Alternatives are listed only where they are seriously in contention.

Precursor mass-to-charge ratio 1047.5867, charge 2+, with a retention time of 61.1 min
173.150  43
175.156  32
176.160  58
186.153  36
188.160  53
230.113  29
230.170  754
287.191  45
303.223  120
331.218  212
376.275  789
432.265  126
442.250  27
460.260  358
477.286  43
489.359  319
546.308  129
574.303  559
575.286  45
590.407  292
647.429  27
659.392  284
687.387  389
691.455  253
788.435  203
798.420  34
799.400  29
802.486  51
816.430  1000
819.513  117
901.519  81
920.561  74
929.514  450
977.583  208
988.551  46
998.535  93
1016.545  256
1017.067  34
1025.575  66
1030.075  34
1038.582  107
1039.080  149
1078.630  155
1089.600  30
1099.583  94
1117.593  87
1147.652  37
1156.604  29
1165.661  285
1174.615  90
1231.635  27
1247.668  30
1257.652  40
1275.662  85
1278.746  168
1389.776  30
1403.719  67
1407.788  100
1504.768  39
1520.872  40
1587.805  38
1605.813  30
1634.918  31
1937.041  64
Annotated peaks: 376.275 is y1 +K(+229.16); 489.359 is y2 +I; 590.407 is y3 +T; 691.455 is y4 +T; 819.513 is y5 +Q; 920.561 is y6 +T; 977.583 is y7 +G; 1078.630 is y8 +T; 1165.661 is y9 +S; 1278.746 is y10 +L; 1407.788 is y11 +E; 1520.872 is y12 +L; 1634.918 is y13 +N; 331.218 is b1 +(+229.16)-T; 460.260 is b2 +E; 574.303 is b3 +N; 687.387 is b4 +L; 816.430 is b5 +E; 929.514 is b6 +L; 1016.545 is b7 +S; 1117.593 is b8 +T; 1174.615 is b9 +G; 1275.662 is b10 +T; 1403.719 is b11 +Q; 1504.768 is b12 +T; 1605.813 is b13 +T; 802.486 is y5-NH3; 1147.652 is y9-H2O; 1389.776 is y11-H2O; 442.250 is b2-H2O; 798.420 is b5-H2O; 799.400 is b5-NH3; 998.535 is b7-H2O; 1099.583 is b8-H2O; 1156.604 is b9-H2O; 1257.652 is b10-H2O; 1587.805 is b13-H2O; 303.223 is a1; 432.265 is a2; 546.308 is a3; 659.392 is a4; 788.435 is a5; 901.519 is a6; 988.551 is a7; 1089.600 is a8; 1247.668 is a10; 1038.582 is prec-H2O++; 1039.080 is prec-NH3++; 230.113 is int. TQ; 230.170 is intact tag
Proposed sequence: (+229.16)-TENLELSTGTQTTIK(+229.16) 99%
Chemical formula: C84[13C]8H158N20[15N]2O32
Monoisotopic mass: 2093.1622 Da
Intensity explained: 94%
Bonds covered: 14 of 14
Species: Drosophila melanogaster

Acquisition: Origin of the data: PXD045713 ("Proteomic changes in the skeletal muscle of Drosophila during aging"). Sample organism: Drosophila melanogaster. Sample details: run type: fraction series; strain: w1118; material: thorax (skeletal muscle), male; mixed conditions: age 1 week and 8 weeks; fraction: 13. Digestion protease: trypsin. Mass spectrometer Orbitrap Fusion, fragmentation HCD.